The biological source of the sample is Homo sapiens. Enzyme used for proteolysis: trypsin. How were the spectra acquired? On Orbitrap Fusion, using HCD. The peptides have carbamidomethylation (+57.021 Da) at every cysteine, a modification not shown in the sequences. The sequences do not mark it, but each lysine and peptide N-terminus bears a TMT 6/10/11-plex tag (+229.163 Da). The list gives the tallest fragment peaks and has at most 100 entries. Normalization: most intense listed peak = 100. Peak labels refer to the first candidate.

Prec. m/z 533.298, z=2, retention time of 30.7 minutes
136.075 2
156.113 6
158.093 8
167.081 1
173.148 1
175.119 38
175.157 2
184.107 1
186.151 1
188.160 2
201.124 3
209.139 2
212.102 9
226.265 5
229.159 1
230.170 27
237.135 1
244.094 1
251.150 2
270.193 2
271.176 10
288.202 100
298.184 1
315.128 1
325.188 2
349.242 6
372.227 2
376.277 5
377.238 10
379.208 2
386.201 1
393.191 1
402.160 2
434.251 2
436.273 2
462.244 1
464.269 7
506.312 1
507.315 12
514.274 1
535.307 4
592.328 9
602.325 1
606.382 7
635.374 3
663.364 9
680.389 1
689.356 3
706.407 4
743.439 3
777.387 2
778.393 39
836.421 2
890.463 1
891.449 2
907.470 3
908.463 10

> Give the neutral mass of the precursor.
1064.581 Da, the result of (m/z minus 1.00728) times 2.

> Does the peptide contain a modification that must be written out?
No.

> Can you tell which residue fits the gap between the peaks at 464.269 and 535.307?
Observed difference: 71.038. Matching residue: alanine (A). Residue mass: 71.037.

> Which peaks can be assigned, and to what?
175.119 = y1 | 288.202 = y2 | 602.325 = y6 | 689.356 = y7 | 377.238 = b1 | 464.269 = b2 | 535.307 = b3 | 592.328 = b4 | 663.364 = b5 | 778.393 = b6 | 158.093 = y1-NH3 | 270.193 = y2-H2O | 271.176 = y2-NH3 | 386.201 = y3-NH3 | 349.242 = a1 | 436.273 = a2 | 507.315 = a3 | 635.374 = a5 | 244.094 = GAD internal | 315.128 = AGAD internal | 230.170 = whole tag

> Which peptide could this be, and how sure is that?
FSAGADIR (0.99)